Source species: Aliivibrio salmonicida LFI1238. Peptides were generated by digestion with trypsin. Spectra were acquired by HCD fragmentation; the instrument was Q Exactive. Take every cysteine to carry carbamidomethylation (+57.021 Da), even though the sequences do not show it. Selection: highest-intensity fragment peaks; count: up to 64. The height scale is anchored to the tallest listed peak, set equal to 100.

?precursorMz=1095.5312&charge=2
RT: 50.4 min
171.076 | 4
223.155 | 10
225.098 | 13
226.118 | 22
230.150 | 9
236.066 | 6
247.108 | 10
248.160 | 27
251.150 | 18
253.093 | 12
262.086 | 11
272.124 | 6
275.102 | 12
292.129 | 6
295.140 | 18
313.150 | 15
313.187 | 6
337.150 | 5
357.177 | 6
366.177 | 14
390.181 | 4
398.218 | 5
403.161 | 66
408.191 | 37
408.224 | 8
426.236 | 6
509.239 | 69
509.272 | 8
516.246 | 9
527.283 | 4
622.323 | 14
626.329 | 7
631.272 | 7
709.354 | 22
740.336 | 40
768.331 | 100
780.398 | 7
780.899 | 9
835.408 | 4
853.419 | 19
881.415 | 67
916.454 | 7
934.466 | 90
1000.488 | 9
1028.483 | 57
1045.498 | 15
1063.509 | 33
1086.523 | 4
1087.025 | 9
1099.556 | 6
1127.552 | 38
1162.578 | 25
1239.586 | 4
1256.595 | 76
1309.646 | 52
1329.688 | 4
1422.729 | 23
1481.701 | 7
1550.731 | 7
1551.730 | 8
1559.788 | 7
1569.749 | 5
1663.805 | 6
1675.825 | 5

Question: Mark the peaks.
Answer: 223.155 is internal HL-CO | 225.098 is internal DH-CO | 226.118 is internal PQ | 230.150 is y(2)-H2O | 247.108 is a(2) | 248.160 is y(2) | 251.150 is internal HL | 253.093 is internal DH | 262.086 is internal TC | 275.102 is b(2) | 292.129 is internal YQ | 295.140 is internal PQS-H2O | 313.150 is internal PQS | 357.177 is internal QLD | 366.177 is internal LDH | 390.181 is y(3)-H2O | 398.218 is internal HLF | 403.161 is b(3) | 408.191 is y(3) | 426.236 is internal PQSI | 509.239 is y(4) | 516.246 is b(4) | 527.283 is internal PQSIT | 622.323 is y(5) | 631.272 is b(5) | 709.354 is y(6) | 740.336 is a(6) | 768.331 is b(6) | 780.398 is y(13)++ | 780.899 is y(13)++ isotope | 853.419 is a(7) | 881.415 is b(7) | 916.454 is y(8)-H2O | 934.466 is y(8) | 1000.488 is a(8) | 1028.483 is b(8) | 1045.498 is y(9)-H2O | 1063.509 is y(9) | 1086.523 is precursor-H2O++ | 1087.025 is precursor-NH3++ | 1099.556 is a(9) | 1127.552 is b(9) | 1162.578 is y(10) | 1256.595 is b(10) | 1309.646 is y(11) | 1422.729 is y(12) | 1481.701 is b(12) | 1550.731 is b(13)-H2O | 1551.730 is b(13)-H2O isotope | 1559.788 is y(13) | 1663.805 is b(14)-H2O

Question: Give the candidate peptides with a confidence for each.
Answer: [Gln->pyro-Glu]-QYQLDHLFVEPQSITCTK
Probability correct: 0.99

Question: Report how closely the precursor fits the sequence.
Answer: Error +0.7 ppm vs. calculated m/z 1095.5304.

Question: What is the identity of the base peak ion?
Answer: m/z 768.331 = b(6); the first 6 residues (QYQLDH), charge 1+.